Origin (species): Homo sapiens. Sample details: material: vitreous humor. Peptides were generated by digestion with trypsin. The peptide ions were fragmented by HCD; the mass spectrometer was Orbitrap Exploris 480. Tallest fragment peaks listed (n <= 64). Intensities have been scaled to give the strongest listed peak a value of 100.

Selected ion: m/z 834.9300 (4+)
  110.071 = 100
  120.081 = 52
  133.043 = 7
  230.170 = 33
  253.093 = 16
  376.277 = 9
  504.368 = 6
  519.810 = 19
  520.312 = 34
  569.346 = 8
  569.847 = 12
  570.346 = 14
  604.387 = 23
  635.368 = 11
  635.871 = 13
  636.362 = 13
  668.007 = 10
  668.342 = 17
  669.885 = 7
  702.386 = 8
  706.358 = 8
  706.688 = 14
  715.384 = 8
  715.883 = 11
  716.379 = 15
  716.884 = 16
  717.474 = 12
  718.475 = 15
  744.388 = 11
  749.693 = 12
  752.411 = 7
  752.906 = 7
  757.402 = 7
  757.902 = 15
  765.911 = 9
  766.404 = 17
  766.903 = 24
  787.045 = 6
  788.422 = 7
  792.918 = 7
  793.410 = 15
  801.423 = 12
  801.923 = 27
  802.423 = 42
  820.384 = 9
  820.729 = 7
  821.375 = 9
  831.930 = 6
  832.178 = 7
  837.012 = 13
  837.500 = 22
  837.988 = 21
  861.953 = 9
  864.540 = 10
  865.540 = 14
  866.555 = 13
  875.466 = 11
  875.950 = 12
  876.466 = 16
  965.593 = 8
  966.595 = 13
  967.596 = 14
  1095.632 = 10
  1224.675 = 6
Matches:
* [+229.1629]-LVRPEVDVMC[+57.0215]TAFHDNEETFLK[+100.0160]K[+229.1629] [40%]
Peak identities:
imm(H) 110.07
imm(F) 120.08
cleaved tag 230.17
y2 604.39
b7++ 519.81
y3 717.47
y4 864.54
y1 376.28
b8++ 569.35
y5 965.59
imm(C(cam)) 133.04